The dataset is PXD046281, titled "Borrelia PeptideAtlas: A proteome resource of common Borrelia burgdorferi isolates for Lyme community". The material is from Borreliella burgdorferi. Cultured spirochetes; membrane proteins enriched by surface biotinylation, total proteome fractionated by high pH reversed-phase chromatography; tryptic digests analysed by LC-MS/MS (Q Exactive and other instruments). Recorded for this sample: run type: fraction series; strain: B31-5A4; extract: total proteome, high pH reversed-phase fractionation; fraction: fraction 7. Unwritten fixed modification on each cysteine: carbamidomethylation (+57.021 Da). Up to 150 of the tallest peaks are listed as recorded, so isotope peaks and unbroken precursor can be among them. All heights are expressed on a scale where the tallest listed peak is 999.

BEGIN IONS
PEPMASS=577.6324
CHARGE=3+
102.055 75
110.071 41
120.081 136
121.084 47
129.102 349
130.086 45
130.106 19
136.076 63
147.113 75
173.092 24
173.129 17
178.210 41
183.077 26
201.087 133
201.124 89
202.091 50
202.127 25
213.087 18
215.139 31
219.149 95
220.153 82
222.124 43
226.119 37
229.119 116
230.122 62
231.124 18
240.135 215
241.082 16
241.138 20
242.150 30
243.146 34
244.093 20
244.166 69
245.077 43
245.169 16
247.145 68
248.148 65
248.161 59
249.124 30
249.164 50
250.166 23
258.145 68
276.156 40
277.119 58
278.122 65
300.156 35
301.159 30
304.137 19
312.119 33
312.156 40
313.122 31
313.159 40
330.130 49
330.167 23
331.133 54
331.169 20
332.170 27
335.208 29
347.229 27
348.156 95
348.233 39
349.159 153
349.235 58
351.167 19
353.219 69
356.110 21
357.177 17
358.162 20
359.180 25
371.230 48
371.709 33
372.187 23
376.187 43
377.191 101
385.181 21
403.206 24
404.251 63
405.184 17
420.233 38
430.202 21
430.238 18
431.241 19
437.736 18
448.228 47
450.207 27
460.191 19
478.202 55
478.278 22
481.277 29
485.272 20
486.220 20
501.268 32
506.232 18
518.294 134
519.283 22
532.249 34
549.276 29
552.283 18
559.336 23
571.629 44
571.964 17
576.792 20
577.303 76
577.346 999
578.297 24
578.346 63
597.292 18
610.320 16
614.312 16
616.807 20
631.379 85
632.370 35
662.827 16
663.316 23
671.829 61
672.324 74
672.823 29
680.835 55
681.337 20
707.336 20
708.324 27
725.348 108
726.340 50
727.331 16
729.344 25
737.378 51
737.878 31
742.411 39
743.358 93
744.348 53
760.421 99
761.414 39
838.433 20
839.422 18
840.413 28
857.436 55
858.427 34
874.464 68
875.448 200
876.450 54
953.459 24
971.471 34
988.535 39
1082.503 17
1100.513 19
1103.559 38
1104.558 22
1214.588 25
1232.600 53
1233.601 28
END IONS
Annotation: 147.113 is y1, 276.156 is y2, 404.251 is y3, 518.294 is y4, 631.379 is y5, 760.421 is y6, 875.448 is y7, 988.535 is y8, 1103.559 is y9, 552.283 is y9++, 1232.600 is y10, 616.807 is y10++, 680.835 is y11++, 737.378 is y12++, 258.145 is b2, 371.230 is b3, 743.358 is b6, 372.187 is b6++, 971.471 is b8, 1100.513 is b9, 129.102 is y1-H2O, 130.086 is y1-NH3, 501.268 is y4-NH3, 742.411 is y6-H2O, 371.709 is y6-H2O++, 857.436 is y7-H2O, 858.427 is y7-NH3, 1214.588 is y10-H2O, 671.829 is y11-H2O++, 672.324 is y11-NH3++, 240.135 is b2-H2O, 353.219 is b3-H2O, 481.277 is b4-H2O, 610.320 is b5-H2O, 725.348 is b6-H2O, 838.433 is b7-H2O, 839.422 is b7-NH3, 953.459 is b8-H2O, 1082.503 is b9-H2O, 102.055 is a1, 571.629 is prec-H2O+++, 201.124 is int(DI-CO), 229.119 is int(DI), 242.150 is int(IQ), 243.146 is int(NK), 245.077 is int(ED), 357.177 is int(EIN), 358.162 is int(EDI), 485.272 is int(EINK), 486.220 is int(IQED), 130.106 is y1-H2O M+1, 202.127 is int(DI-CO) M+1, 241.138 is b2-H2O M+1, 571.964 is prec-H2O+++ M+1, 672.823 is y11-NH3++ M+1, 681.337 is y11++ M+1, 726.340 is b6-H2O M+1, 727.331 is b6-H2O M+2, 737.878 is y12++ M+1, 761.414 is y6 M+1, 876.450 is y7 M+1, 1104.558 is y9 M+1, 1233.601 is y10 M+1
Sequence: EKIQEDIN(deam)EINKEK (firm)
Mods: deamidation on N8 | Calculated mass: 1729.8734 Da | Cleavages seen: 12 of 13